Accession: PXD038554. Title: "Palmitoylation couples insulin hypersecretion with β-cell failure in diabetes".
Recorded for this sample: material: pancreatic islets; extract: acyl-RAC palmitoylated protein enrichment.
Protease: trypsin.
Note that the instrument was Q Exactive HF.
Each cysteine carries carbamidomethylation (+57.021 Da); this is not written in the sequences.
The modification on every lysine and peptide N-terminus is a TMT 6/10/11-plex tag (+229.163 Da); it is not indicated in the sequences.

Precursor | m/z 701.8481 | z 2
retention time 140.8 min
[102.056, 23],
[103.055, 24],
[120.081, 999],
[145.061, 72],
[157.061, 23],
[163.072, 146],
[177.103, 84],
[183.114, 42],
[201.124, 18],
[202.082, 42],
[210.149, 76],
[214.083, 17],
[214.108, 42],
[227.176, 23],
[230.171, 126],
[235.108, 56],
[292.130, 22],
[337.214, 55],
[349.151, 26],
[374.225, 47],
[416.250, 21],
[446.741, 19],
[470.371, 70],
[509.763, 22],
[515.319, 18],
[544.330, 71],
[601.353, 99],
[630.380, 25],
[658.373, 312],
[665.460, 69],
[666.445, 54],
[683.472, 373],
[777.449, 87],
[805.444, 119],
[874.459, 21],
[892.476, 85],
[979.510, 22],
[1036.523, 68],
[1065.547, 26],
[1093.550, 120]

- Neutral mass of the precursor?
  A neutral mass of 1401.682 Da follows from (m/z − 1.00728) × 2.

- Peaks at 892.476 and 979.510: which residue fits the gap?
  The gap equals 87.034 and corresponds to serine (S), which has a residue mass of 87.032.

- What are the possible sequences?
  GSLGGGFSSGGFSG, 99%

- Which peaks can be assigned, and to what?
  120.081 imm F | 658.373 b6 | 163.072 y2 | 230.171 intact tag | 1093.550 b11 | 805.444 b7 | 601.353 b5 | 777.449 a7 | 892.476 b8 | 145.061 y2-H2O | 544.330 b4 | 1036.523 b10 | 235.108 internal FS | 374.225 b2 | 202.082 internal SGG | 183.114 internal SL-H2O | 349.151 y4-H2O | 630.380 a6 | 979.510 b9 | 292.130 y3-H2O | 874.459 b8-H2O | 201.124 internal SL

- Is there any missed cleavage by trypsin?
  No site was missed.

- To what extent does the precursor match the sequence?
  Computed m/z 701.8437, giving +6.3 ppm error.

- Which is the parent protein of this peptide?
  Keratin, type I cytoskeletal 10 (KRT10, P13645, Homo sapiens), residues 41 to 54.